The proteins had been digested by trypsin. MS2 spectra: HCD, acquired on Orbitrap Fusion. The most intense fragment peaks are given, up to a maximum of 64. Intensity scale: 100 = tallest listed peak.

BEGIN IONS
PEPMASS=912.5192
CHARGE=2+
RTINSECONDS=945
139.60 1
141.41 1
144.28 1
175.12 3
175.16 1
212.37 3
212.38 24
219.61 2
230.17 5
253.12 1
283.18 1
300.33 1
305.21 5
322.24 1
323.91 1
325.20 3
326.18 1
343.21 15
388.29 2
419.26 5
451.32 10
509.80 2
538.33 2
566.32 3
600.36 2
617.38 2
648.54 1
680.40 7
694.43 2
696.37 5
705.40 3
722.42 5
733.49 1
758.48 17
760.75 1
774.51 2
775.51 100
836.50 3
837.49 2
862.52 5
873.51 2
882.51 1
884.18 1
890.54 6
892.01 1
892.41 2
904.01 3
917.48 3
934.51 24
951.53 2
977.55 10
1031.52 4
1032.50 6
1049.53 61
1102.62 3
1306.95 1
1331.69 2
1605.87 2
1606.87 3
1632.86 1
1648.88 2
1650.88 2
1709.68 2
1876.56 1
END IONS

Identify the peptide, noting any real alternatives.
(+304.21)-NFRPDDPARK(+304.21)
Posterior probability: 0.99

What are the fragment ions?
- 305.21: intact tag
- 325.20: internal PAR
- 419.26: b(1)
- 451.32: y(1)
- 538.33: a(2)
- 566.32: b(2)
- 694.43: a(3)
- 705.40: b(3)-NH3
- 722.42: b(3)
- 758.48: y(4)-NH3
- 775.51: y(4)
- 873.51: y(5)-NH3
- 890.54: y(5)
- 904.01: prec-NH3++
- 917.48: b(5)-NH3
- 934.51: b(5)
- 1031.52: b(6)-H2O
- 1032.50: b(6)-NH3
- 1049.53: b(6)
- 1102.62: y(7)

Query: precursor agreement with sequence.
The calculated m/z equals 912.5222; accordingly, the error equals -3.3 ppm.

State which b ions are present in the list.
b1, b2, b3, b5 and b6.